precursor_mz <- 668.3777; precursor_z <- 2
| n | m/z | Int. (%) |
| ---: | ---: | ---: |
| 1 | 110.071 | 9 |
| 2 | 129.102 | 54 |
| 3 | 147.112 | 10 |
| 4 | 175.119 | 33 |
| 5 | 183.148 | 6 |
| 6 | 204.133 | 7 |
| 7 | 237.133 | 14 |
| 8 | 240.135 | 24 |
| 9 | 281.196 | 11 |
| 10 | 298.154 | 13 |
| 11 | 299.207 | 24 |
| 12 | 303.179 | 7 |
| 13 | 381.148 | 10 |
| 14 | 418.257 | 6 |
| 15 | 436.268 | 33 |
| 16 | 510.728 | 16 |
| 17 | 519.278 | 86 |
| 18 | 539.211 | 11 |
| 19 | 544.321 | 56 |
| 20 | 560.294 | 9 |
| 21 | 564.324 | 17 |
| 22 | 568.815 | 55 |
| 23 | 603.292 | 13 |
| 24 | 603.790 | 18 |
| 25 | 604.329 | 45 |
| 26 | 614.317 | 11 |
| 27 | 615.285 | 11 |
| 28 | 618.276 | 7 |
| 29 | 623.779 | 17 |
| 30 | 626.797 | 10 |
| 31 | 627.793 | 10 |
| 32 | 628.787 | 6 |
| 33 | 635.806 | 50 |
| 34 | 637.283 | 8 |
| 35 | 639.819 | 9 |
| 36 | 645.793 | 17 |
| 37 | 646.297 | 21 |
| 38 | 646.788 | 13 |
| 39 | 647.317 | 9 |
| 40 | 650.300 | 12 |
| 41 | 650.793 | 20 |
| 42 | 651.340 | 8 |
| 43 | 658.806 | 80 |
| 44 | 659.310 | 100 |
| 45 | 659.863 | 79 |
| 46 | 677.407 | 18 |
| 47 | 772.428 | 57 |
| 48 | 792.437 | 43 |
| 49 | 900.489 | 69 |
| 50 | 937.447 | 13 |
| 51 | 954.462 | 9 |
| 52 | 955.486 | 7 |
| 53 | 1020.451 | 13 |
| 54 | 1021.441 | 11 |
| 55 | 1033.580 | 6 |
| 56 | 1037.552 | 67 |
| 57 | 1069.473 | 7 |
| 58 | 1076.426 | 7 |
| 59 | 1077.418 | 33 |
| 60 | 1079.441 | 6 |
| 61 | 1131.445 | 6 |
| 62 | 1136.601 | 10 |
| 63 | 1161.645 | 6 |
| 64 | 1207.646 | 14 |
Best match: KAVHQIDQLQR
Match probability: 99%
Modified residues: none
Chemical formula: C57H98N20O17
Precursor mass error: -0.8 ppm
Matched intensity: 52%
Bond coverage: 9 of 10
Order not shown by the fragments: Q8-L9
Ion assignments:
y1	175.119
y2	303.179
y4	544.321
y6	772.428
y7	900.489
y8	1037.552
y8++	519.278
y9	1136.601
y9++	568.815
y10	1207.646
y10++	604.329
b3	299.207
b4	436.268
b5	564.324
b6	677.407
b7	792.437
b9	1033.580
b10	1161.645
y9-NH3++	560.294
b3-H2O	281.196
b4-H2O	418.257
parent-NH3++	659.863
int(VH)	237.133
imm. H	110.071

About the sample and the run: Recorded for this sample: run type: standard. Fragmentation was carried out by HCD. The sample consists of synthetic peptides.